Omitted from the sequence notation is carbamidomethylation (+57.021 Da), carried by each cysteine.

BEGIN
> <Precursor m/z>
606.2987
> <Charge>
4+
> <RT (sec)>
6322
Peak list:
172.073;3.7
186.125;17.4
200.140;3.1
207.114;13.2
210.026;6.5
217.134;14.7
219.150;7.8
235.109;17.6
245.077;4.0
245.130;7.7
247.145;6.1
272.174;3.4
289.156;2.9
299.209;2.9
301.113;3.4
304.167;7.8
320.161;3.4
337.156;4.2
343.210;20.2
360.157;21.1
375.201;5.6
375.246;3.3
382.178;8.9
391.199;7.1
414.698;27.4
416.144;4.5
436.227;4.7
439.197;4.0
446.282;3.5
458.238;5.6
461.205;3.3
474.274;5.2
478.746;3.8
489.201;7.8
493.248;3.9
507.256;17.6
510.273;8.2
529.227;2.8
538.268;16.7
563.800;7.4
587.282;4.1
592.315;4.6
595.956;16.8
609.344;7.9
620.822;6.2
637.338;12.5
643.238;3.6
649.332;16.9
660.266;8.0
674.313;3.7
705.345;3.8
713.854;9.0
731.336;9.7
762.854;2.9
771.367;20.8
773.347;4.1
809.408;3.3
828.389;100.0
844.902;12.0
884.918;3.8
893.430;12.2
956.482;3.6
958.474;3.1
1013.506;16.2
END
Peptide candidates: {"YAFVGVPFDEGNIGKPGSEDAPR": "99%"}
Bonds covered: 19 of 22
Observed mass: 2421.166 Da
Residues whose order the peaks leave open: Y1-A2, V4-G5, P22-R23
Peak identities: y2 272.174; y3 343.210; y4 458.238; y5 587.282; y6 674.313; y7 731.336; y8 828.389; y8++ 414.698; y9 956.482; y9++ 478.746; y10 1013.506; y10++ 507.256; y11++ 563.800; y12++ 620.822; y13++ 649.332; y14++ 713.854; y15++ 771.367; y16++ 844.902; y17++ 893.430; y17+++ 595.956; b2 235.109; b3 382.178; b5 538.268; b6 637.338; y14-NH3++ 705.345; y15-NH3++ 762.854; y17-NH3++ 884.918; a2 207.114; a5 510.273; a6 609.344; int(GN) 172.073; int(GK) 186.125; int(PF-CO) 217.134; int(FV-CO) 219.150; int(DE) 245.077; int(PF) 245.130; int(FV) 247.145; int(IGK) 299.209; int(EGN) 301.113; int(FVG) 304.167; int(PFD) 360.157; int(DEGN) 416.144; int(PFDE) 489.201; int(PFDEGN) 660.266

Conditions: Digest: trypsin. Mass spectrometer used: Q Exactive.